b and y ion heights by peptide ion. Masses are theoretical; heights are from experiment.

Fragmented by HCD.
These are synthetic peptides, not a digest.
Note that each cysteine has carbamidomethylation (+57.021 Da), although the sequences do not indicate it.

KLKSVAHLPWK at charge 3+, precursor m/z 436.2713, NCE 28
    147.1128,268 y1
    242.1863,107 b2
    272.1681,21 y4 2+
    333.1921,215 y2
    340.6976,279 y5 2+
    370.2813,21 b3
    376.2161,64 y6 2+
    382.7425,355 b7 2+
    430.2449,999 y3
    439.2845,268 b8 2+
    469.2664,118 y8 2+
    487.8109,97 b9 2+
    533.3138,462 y9 2+
    543.3289,408 y4
    556.3817,21 b5
    580.8506,129 b10 2+
    589.8558,365 y10 2+
    627.4188,64 b6
    680.3879,140 y5
    751.4250,118 y6
    764.4777,107 b7
    850.4934,54 y7
    877.5618,140 b8
    937.5254,279 y8

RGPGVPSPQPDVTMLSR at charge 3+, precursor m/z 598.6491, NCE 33
    175.1190,50 y1
    262.1510,20 y2
    282.6663,20 b6 2+
    326.1823,20 b7 2+
    368.2041,50 b4
    374.7086,30 b8 2+
    375.2350,40 y3
    438.7379,10 b9 2+
    459.7393,150 y8 2+
    467.2725,519 b5
    506.2755,70 y4
    572.2950,30 y10 2+
    607.3232,170 y5
    651.3573,649 b7
    706.3916,220 y6
    821.4186,140 y7
    876.4686,230 b9
    918.4713,999 y8
    1046.5299,30 y9
    1143.5826,40 y10

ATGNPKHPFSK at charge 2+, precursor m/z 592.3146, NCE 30
    147.1128,337 y1
    173.0921,290 b2
    230.1135,58 b3
    234.1448,558 y2
    344.1565,244 b4
    381.2133,197 y3
    420.7400,209 y7 2+
    475.7458,93 b9 2+
    478.2660,999 y4
    506.2722,476 y9 2+
    519.2618,93 b10 2+
    556.7960,267 y10 2+
    615.3250,267 y5
    706.3631,197 b7
    840.4727,929 y7
    950.4843,290 b9
    1011.5370,186 y9

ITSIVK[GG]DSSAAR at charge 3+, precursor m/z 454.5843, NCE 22
    175.1190,50 y1
    215.1390,420 b2
    246.1561,40 y2
    302.1711,40 b3
    317.1932,80 y3
    378.7343,20 b6 2+
    404.2252,170 y4
    415.2551,20 b4
    424.7147,240 y7 2+
    436.2478,50 b7 2+
    474.2489,549 y8 2+
    491.2572,170 y5
    514.3235,50 b5
    530.7909,170 y9 2+
    574.3069,999 y10 2+
    606.2842,320 y6
    624.8307,789 y11 2+
    848.4221,270 y7
    947.4905,120 y8

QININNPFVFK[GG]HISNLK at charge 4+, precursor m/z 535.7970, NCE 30
    147.1128,160 y1
    242.1499,90 b2
    260.1969,50 y2
    356.1928,170 b3
    374.2398,40 y3
    461.2718,180 y4
    469.2769,120 b4
    477.2800,80 y7 2+
    481.9417,509 y11 3+
    519.9561,20 y12 3+
    550.8142,270 y8 2+
    574.3559,120 y5
    583.3198,120 b5
    600.3484,619 y9 2+
    673.8826,340 y10 2+
    697.3628,200 b6
    711.4148,190 y6
    722.4090,999 y11 2+
    779.4304,100 y12 2+
    836.4519,120 y13 2+
    953.5527,50 y7
    1100.6211,50 y8
    1199.6896,40 y9

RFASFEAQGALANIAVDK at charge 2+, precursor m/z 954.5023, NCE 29
    147.1128,320 y1
    262.1397,759 y2
    304.1768,30 b2
    361.2082,549 y3
    375.2139,40 b3
    432.2453,719 y4
    462.2459,40 b4
    497.7407,200 b9 2+
    533.2593,490 b10 2+
    545.3293,200 y5
    589.8013,509 b11 2+
    609.3143,60 b5
    625.3198,470 b12 2+
    659.3723,200 y6
    682.3413,500 b13 2+
    730.4094,220 y7
    738.3569,220 b6
    738.8834,999 b14 2+
    767.3990,10 y15 2+
    774.4019,180 b15 2+
    809.3940,160 b7
    823.9361,50 b16 2+
    843.4935,90 y8
    881.4496,80 b17 2+
    914.5306,40 y9
    937.4526,330 b8
    971.5520,120 y10
    994.4741,110 b9
    1065.5112,440 b10
    1099.6106,30 y11
    1170.6477,100 y12
    1178.5953,310 b11
    1249.6324,320 b12
    1299.6903,30 y13
    1363.6753,370 b13
    1476.7594,240 b14
    1533.7908,10 y15
    1547.7965,300 b15
    1646.8649,240 b16
    1751.8962,20 y17
    1761.8918,160 b17

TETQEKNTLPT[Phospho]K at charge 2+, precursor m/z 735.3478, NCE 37
    147.1128,250 y1
    231.0975,999 b2
    332.1452,150 b3
    425.1796,240 y3
    460.2038,70 b4
    589.2464,150 b5
    717.3414,80 b6
    831.3843,160 b7
    932.4319,230 b8
    1010.4918,130 y8
    1045.5160,320 b9

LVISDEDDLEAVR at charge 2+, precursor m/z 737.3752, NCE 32
    175.1190,290 y1
    213.1598,689 b2
    274.1874,30 y2
    326.2438,40 b3
    345.2245,110 y3
    474.2671,80 y4
    587.3511,190 y5
    702.3781,190 y6
    817.4050,170 y7
    946.4476,260 y8
    1061.4746,330 y9
    1148.5066,999 y10
    1261.5907,669 y11
    1360.6591,40 y12

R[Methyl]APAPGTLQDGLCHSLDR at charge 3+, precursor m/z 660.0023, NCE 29
    175.1190,340 y1
    290.1459,80 y2
    314.1641,210 y5 2+
    333.1901,210 b7 2+
    389.7321,90 b8 2+
    394.1794,360 y6 2+
    410.2510,649 b4
    453.7614,70 b9 2+
    479.2322,999 y8 2+
    490.2620,420 y4
    536.7457,200 y9 2+
    539.7856,180 b11 2+
    564.3253,280 b6
    596.3276,90 b12 2+
    600.7750,180 y10 2+
    627.3209,569 y5
    657.3170,240 y11 2+
    665.3729,869 b7
    676.3430,70 b13 2+
    744.8724,220 b14 2+
    778.4570,679 b8
    784.8779,250 y14 2+
    787.3516,619 y6
    788.3884,100 b15 2+
    868.9229,70 y16 2+
    900.4356,110 y7
    902.4440,450 b17 2+
    906.5156,70 b9
    957.4571,669 y8
    1021.5425,599 b10
    1072.4840,769 y9
    1078.5640,240 b11
    1191.6481,80 b12
    1200.5426,460 y10

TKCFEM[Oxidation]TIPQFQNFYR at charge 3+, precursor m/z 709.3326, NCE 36
    175.1190,90 y1
    230.1499,60 b2
    338.1823,30 y2
    390.1806,60 b3
    407.1671,40 b6 2+
    485.2507,60 y3
    537.2490,40 b4
    550.2696,110 y8 2+
    599.2936,110 y4
    666.2916,50 b5
    727.3522,140 y5
    813.3270,40 b6
    874.4206,340 y6
    914.3746,100 b7
    1002.4792,150 y7
    1027.4587,30 b8
    1099.5320,999 y8

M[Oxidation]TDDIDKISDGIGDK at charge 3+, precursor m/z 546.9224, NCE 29
    147.1128,350 y1
    249.0903,180 b2
    262.1397,30 y2
    319.1612,300 y3
    346.1665,20 y7 2+
    432.2453,50 y4
    466.7560,220 y9 2+
    479.1442,90 b4
    489.2667,420 y5
    524.2695,360 y10 2+
    580.8115,280 y11 2+
    592.2283,40 b5
    604.2937,370 y6
    638.3250,450 y12 2+
    691.3257,999 y7
    695.8384,849 y13 2+
    707.2552,40 b6
    746.3623,390 y14 2+
    804.4098,400 y8
    932.5048,120 y9
    1047.5317,100 y10

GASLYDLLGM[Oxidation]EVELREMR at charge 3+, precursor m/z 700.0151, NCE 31
    129.0659,120 b2
    175.1190,90 y1
    216.0979,340 b3
    329.1819,80 b4
    492.2453,20 b5
    604.7917,60 y9 2+
    607.2722,10 b6
    689.8445,420 y11 2+
    720.3563,30 b7
    746.3865,350 y12 2+
    803.9000,749 y13 2+
    833.4298,30 y6
    885.4317,999 y14 2+
    941.9737,130 y15 2+
    985.4897,140 y16 2+

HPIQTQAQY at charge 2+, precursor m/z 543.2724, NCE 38
    182.0812,999 y1
    235.1190,939 b2
    238.6344,150 b4 2+
    289.1583,210 b5 2+
    310.1397,110 y2
    348.2030,410 b3
    353.1876,90 b6 2+
    381.1768,20 y3
    388.7061,110 b7 2+
    476.2616,859 b4
    577.3093,400 b5
    705.3679,639 b6
    776.4050,370 b7
    904.4636,90 b8